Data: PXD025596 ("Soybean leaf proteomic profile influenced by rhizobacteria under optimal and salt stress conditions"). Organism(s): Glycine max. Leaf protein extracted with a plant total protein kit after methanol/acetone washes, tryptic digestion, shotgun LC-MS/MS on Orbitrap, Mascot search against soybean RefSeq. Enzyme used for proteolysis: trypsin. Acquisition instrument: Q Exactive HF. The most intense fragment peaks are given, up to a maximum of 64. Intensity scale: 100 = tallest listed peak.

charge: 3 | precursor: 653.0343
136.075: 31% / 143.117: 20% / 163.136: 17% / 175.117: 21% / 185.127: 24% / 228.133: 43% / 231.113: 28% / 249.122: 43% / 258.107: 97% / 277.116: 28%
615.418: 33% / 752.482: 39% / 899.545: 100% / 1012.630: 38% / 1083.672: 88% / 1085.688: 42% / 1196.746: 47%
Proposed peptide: GAEFEGAVIALFHLLITR
Assignment confidence: 0.90
Chemical formula: C92H145N23O24
Mass error: -1.1 ppm
Backbone bonds with an ion: 8 of 17
Peak annotations:
175.117	y1+
185.127	int(IA)
228.133	int(GAV)
249.122	int(EF-CO)
258.107	b3+
277.116	int(EF)
615.418	y5+
752.482	y6+
899.545	y7+
1012.630	y8+
1083.672	y9+
1196.746	y10+